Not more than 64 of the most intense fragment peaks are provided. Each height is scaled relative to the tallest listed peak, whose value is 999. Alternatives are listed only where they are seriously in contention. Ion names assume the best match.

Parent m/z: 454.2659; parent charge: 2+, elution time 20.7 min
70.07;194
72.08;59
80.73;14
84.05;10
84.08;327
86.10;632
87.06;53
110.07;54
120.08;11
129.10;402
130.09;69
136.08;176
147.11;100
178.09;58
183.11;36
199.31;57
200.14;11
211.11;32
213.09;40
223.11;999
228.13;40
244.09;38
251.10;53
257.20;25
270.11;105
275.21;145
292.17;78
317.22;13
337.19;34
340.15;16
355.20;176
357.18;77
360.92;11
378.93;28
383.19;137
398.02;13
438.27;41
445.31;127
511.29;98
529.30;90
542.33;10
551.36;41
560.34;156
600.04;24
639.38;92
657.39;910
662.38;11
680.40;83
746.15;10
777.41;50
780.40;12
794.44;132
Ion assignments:
| m/z | ion |
|---|---|
| 86.10 | L/I immonium |
| 129.10 | y1-H2O |
| 84.08 | K-NH3 immonium |
| 136.08 | Y immonium |
| 275.21 | y2 |
| 794.44 | y6 |
| 147.11 | y1 |
| 680.40 | y5 |
| 357.18 | b3 |
| 130.09 | y1-NH3 |
| 87.06 | N immonium |
| 777.41 | y6-NH3 |
| 551.36 | y4 |
| 438.27 | y3 |
| 228.13 | b2 |
| 211.11 | b2-NH3 |
| 257.20 | y2-H2O |
| 340.15 | b3-NH3 |
| 200.14 | a2 |
| 662.38 | y5-H2O |
| 84.05 | E-H2O immonium |
Peptide call: LNELYKK (firm)
Modifications: none
Elemental formula: C42H70N10O12
Calculated monoisotopic mass: 906.5175 Da
Explained intensity: 40%
Cleavages seen: 6 of 6
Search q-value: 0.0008
From protein: Uncharacterized protein (FUT82_04485, A0A0B7GW31)
Position in protein: 212-218
Order not fixed by the main ion series: none

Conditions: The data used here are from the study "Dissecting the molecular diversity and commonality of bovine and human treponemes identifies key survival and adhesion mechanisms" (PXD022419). The sample: organism: Treponema phagedenis; material: cell pellet. Proteins were subjected to digestion with trypsin. The peptides were measured on Q Exactive.